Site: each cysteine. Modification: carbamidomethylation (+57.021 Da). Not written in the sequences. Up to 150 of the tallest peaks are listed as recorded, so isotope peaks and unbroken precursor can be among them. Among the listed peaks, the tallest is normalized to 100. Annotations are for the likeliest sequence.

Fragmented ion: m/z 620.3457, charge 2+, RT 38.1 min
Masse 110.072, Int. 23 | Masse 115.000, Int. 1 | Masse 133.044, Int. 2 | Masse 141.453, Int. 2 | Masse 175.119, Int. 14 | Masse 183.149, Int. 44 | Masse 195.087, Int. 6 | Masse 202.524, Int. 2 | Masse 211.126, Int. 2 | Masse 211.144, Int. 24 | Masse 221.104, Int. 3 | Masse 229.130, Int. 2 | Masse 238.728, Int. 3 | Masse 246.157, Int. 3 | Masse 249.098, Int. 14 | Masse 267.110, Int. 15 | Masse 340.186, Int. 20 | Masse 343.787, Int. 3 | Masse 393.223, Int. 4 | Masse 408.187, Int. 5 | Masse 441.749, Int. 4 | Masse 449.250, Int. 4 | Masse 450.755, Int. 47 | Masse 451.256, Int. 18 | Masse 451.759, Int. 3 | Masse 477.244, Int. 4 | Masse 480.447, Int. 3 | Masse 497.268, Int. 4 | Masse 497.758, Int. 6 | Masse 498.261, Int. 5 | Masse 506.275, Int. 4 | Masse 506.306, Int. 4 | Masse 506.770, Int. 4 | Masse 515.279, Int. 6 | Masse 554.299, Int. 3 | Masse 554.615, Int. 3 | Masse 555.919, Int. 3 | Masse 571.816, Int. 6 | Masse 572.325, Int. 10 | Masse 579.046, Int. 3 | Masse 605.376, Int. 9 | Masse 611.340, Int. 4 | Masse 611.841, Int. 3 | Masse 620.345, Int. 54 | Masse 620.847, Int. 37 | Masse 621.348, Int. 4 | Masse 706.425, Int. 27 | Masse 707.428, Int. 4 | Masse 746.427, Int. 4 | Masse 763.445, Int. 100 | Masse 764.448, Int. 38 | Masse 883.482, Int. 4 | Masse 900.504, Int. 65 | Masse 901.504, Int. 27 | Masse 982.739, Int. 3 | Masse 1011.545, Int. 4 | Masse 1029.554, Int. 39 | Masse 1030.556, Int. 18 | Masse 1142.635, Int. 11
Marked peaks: 175.119: y(1) | 246.157: y(2) | 393.223: y(3) | 506.306: y(4) | 605.376: y(5) | 706.425: y(6) | 763.445: y(7) | 900.504: y(8) | 450.755: y(8)^2 | 1029.554: y(9) | 515.279: y(9)^2 | 1142.635: y(10) | 571.816: y(10)^2 | 211.144: b(2) | 340.186: b(3) | 477.244: b(4) | 229.130: y(2)-NH3 | 746.427: y(7)-NH3 | 883.482: y(8)-NH3 | 441.749: y(8)-H2O^2 | 1011.545: y(9)-H2O | 506.275: y(9)-H2O^2 | 506.770: y(9)-NH3^2 | 183.149: a(2) | 449.250: a(4) | 611.340: p-H2O^2 | 620.345: p^2 | 195.087: internal HG | 249.098: internal EH-H2O | 267.110: internal EH | 110.072: imm H | 451.256: y(8)^2+i | 451.759: y(8)^2+2i | 611.841: p-H2O^2+i | 620.847: p^2+i | 621.348: p^2+2i | 707.428: y(6)+i | 764.448: y(7)+i | 901.504: y(8)+i | 1030.556: y(9)+i
Hits: {"PLEHGTVLFAR": "confident"}
Molecular formula: C57H90N16O15; Monoisotopic mass: 1238.6772 Da; Precursor mass error: -0.2 ppm; Backbone bonds with an ion: 10 of 10; Protein match: Neuroglobin (NGB, Q9NPG2); Protein positions: 20-30; Species: Homo sapiens; Precursor neutral mass: 1238.677 Da

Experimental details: The biological material was derived from Homo sapiens. Fragmentation was carried out by HCD.